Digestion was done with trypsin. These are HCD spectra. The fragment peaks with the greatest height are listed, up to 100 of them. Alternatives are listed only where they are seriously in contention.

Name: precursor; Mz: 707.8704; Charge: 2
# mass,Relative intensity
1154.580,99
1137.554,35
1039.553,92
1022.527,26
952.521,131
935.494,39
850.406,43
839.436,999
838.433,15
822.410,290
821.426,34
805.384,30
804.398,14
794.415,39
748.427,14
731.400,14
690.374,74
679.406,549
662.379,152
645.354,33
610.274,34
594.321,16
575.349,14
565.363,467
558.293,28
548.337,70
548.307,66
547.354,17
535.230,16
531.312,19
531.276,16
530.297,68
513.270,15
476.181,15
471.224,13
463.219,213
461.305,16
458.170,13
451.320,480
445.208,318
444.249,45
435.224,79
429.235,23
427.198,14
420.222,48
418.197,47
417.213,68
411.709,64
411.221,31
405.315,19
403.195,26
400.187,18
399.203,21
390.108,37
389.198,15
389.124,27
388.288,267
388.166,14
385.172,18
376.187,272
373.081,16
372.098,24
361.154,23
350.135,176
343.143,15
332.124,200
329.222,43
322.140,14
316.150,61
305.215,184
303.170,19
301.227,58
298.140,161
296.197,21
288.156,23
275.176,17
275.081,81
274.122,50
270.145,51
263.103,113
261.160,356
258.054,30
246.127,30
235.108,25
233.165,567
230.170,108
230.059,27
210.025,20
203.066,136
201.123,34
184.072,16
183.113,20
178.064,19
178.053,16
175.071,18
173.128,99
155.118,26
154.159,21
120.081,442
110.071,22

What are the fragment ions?
120.081: F immonium | 173.128: SI-CO internal | 175.071: DS-CO internal | 183.113: SI-H2O internal | 201.123: SI internal | 203.066: DS internal | 233.165: a2 | 235.108: FD-CO internal | 246.127: IC[Carbamidomethyl]-CO internal | 261.160: b2 | 263.103: FD internal | 274.122: IC[Carbamidomethyl] internal | 275.081: C[Carbamidomethyl]N internal | 298.140: DSI-H2O internal | 305.215: intact tag | 316.150: DSI internal | 332.124: FDS-H2O internal | 343.143: SIC[Carbamidomethyl]-H2O internal | 350.135: FDS internal | 361.154: SIC[Carbamidomethyl] internal | 376.187: b3 | 388.166: IC[Carbamidomethyl]N internal | 389.124: C[Carbamidomethyl]NN internal | 411.709: y4-NH3^2+ | 420.222: y4^2+ | 435.224: a4 | 445.208: b4-H2O | 451.320: y1 | 463.219: b4 | 476.181: DSIC[Carbamidomethyl] internal | 547.354: y2-H2O | 548.337: y2-NH3 | 558.293: b5-H2O | 565.363: y2 | 662.379: y3-NH3 | 679.406: y3 | 821.426: y4-H2O | 822.410: y4-NH3 | 839.436: y4 | 935.494: y5-NH3 | 952.521: y5 | 1022.527: y6-NH3 | 1039.553: y6 | 1137.554: y7-NH3 | 1154.580: y7

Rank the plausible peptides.
LFDSIC[Carbamidomethyl]NNK[TMTpro]
Posterior probability: 99%
Other candidates: none in contention

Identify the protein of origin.
Guanine nucleotide-binding protein G(i) subunit alpha-3 (Gnai3, Q9DC51, Mus musculus), residues 249 to 257 (other genes whose proteins hold it: 6).